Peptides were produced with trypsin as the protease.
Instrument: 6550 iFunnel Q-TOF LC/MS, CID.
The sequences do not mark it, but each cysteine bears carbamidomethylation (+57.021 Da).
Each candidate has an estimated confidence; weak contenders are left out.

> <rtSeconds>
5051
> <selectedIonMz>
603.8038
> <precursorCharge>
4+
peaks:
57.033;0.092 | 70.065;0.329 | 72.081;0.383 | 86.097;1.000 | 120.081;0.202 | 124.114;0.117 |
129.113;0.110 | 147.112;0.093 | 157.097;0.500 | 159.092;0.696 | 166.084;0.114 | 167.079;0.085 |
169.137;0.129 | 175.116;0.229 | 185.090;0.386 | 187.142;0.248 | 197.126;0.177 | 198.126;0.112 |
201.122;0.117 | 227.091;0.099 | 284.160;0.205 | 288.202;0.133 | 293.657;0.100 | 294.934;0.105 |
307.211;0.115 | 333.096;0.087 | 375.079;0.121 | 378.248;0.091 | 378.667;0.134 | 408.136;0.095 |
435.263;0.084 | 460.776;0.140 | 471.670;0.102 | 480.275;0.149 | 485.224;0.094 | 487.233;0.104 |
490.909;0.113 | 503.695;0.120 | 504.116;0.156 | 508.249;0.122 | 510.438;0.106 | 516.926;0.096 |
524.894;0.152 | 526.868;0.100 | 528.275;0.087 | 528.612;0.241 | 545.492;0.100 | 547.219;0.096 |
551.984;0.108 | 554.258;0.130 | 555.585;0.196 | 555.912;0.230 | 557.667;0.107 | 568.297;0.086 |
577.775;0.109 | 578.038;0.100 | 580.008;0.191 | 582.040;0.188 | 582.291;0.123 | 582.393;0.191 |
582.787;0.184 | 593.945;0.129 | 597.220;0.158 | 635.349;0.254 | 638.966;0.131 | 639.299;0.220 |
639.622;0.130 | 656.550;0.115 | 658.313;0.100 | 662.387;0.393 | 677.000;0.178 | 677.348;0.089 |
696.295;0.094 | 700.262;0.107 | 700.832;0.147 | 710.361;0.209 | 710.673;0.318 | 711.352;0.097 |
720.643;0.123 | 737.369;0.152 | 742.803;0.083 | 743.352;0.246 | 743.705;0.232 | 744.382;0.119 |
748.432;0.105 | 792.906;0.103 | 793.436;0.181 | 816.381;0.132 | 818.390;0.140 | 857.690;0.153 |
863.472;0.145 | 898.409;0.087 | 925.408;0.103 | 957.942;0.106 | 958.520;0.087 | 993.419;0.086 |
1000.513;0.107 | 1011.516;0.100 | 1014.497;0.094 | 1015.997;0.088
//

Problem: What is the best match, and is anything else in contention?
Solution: SPVTICGDIHGQFHDLAELFR
Estimated confidence: firm, 99%

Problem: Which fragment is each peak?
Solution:
y1: 175.116
y3: 435.263
y5: 635.349
y6: 748.432
y7: 863.472
y8: 1000.513
y13+++: 528.275
y16++: 957.942
y16+++: 638.966
y17++: 1014.497
y20++++: 582.040
b2: 185.090
b3: 284.160
b6: 658.313
b15+++: 555.585
b2-H2O: 167.079
b5-H2O: 480.275
a2: 157.097
imm. P: 70.065
imm. V: 72.081
imm. L/I: 86.097
imm. F: 120.081
imm. R: 129.113
y20++++ M+1: 582.291
y16+++ M+1: 639.299